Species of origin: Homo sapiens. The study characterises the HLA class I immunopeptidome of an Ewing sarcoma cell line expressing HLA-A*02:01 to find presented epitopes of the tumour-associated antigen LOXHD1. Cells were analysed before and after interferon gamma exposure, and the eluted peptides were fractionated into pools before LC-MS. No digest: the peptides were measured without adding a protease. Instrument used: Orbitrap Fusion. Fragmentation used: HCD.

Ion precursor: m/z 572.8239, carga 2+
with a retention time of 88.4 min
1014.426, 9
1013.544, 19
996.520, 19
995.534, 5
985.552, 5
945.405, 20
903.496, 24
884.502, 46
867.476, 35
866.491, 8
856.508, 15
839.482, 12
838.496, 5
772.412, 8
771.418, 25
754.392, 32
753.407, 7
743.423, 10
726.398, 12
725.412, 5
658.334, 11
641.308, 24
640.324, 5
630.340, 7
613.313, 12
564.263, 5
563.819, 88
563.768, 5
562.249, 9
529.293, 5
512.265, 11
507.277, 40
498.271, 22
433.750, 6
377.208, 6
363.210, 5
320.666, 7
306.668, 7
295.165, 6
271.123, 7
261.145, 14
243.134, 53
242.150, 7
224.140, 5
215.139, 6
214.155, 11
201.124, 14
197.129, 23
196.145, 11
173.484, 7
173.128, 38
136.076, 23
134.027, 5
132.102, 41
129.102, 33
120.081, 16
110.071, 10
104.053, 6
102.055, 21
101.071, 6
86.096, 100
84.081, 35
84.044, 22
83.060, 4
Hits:
1) QLMRELLEL (prob. 99%)
Modified residues: none | Elemental formula: C50H89N13O15S | Calculated monoisotopic mass: 1143.6322 Da | Mass error: +0.9 ppm | Bonds covered: 6 of 8 | Source protein: MMS19 nucleotide excision repair protein homolog (MMS19, Q96T76) | Organism: Homo sapiens | Neutral mass: 1143.633 Da | Order taken from the database: Q1-L2, M3-R4
Fragment assignments: immonium E-H2O (84.04) | immonium L/I (86.10) | a1 (101.07) | immonium E (102.06) | immonium M (104.05) | y1 (132.10) | a2 (214.16) | b2-H2O (224.14) | b2 (242.15) | y2-H2O (243.13) | y2 (261.15) | b5-H2O^2+ (320.67) | b6-H2O^2+ (377.21) | b7-H2O^2+ (433.75) | b8-H2O^2+ (498.27) | b8^2+ (507.28) | b4-NH3 (512.27) | b4 (529.29) | prec-H2O^2+ (563.82) | a5 (630.34) | b5-H2O (640.32) | b5-NH3 (641.31) | b5 (658.33) | a6 (743.42) | b6-H2O (753.41) | b6-NH3 (754.39) | b6 (771.42) | a7 (856.51) | b7-H2O (866.49) | b7-NH3 (867.48) | b7 (884.50) | y7 (903.50) | a8 (985.55) | b8-H2O (995.53) | b8-NH3 (996.52) | b8 (1013.54)